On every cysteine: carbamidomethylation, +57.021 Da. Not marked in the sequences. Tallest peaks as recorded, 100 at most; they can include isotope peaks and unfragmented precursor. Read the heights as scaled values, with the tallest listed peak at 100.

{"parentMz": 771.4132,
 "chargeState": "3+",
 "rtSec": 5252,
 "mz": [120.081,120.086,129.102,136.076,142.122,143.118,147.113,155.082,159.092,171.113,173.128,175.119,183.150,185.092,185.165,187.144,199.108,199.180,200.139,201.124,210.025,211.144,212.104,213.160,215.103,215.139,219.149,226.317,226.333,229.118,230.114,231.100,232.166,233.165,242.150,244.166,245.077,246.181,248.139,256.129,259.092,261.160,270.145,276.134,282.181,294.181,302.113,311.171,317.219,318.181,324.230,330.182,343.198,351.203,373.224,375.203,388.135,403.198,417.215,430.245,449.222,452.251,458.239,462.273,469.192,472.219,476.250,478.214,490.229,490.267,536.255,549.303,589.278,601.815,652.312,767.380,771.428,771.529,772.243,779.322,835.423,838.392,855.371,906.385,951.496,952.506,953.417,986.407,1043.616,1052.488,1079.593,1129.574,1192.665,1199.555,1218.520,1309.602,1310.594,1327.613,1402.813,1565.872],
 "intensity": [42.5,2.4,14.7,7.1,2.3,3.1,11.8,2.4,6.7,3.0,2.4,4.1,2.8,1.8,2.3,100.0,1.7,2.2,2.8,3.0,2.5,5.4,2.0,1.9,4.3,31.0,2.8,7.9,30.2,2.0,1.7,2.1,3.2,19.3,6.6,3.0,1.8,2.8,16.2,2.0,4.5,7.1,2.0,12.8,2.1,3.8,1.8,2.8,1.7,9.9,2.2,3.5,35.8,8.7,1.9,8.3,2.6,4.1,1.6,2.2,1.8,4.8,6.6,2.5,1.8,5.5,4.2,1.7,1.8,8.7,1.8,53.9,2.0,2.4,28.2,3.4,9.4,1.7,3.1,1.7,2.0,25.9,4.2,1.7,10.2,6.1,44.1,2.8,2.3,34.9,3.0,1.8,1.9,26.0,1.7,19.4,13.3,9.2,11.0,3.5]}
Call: FLEEEVYPLLKPYGSVMAVK - good, 90%
Mods: none
Precursor mass error: +0.2 ppm
Matched intensity: 17%
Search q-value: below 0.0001
Protein match: Adenylosuccinate lyase (Adsl, A6HSY1)
Residues: 460-479
Organism: Rattus norvegicus
Neutral mass: 2311.218 Da
Order taken from the database: F1-L2, E3-V6, P8-L10, P12-M17
Labelled peaks:
mz,ion
120.081,immonium F
129.102,y1-H2O
136.076,immonium Y
147.113,y1
233.165,a2
246.181,y2
261.160,b2
317.219,y3
430.245,y4-H2O
476.250,y9^2
951.496,y9
952.506,y9 M+1
1079.593,y10
1402.813,y13
1565.872,y14

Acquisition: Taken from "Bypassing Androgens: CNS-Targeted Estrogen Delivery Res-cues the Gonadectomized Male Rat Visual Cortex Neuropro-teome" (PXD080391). The sample comes from Rattus norvegicus. Visual cortex homogenized in 8 M urea, reduced, alkylated, trypsin digested, C18 cleanup; nanoLC on PepMap Neo C18 with Orbitrap Exploris 480, positive mode, DDA (90 min gradient) and DIA (60 min, variable 8 m/z windows). Recorded for this sample: strain: Brown Norway; material: visual cortex; treatment: orchiectomy. The digestion used trypsin. Measurements were performed with Orbitrap Exploris 480 as the instrument.